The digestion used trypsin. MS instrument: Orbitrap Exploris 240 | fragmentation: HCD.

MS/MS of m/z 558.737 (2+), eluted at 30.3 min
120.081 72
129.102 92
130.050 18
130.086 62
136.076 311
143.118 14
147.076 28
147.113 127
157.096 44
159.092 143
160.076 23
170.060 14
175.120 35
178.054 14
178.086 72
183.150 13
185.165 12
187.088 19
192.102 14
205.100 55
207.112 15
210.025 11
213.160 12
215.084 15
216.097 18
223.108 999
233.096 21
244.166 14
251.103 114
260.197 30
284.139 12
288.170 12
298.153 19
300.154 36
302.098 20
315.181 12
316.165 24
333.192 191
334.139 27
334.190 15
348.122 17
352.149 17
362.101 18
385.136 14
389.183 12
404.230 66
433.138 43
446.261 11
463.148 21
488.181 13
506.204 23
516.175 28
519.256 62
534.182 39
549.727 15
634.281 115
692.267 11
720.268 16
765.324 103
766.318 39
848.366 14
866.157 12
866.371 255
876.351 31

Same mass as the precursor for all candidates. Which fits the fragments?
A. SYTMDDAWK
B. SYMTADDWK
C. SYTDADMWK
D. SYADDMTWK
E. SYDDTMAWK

A
Ion types: b and y; matched: 9 for A, 5 for B, 6 for C, 4 for D and 5 for E.

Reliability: 99%
Fragment annotation: 223.11 is a2; 136.08 is imm. Y; 866.37 is y7; 333.19 is y2; 159.09 is imm. W; 147.11 is y1; 634.28 is y5; 251.10 is b2; 765.32 is y6; 129.10 is y1-H2O; 404.23 is y3; 130.09 is y1-NH3; 519.26 is y4; 205.10 is int TM-CO; 433.14 is int MDDA; 334.14 is b3-H2O; 316.17 is y2-NH3; 463.15 is int TMDD; 233.10 is int TM; 302.10 is int DDA; 362.10 is int MDD; 352.15 is b3; 348.12 is int TMD; 549.73 is precursor-H2O^2; 215.08 is int TM-H2O; 848.37 is y7-H2O; 488.18 is int DDAW; 315.18 is y2-H2O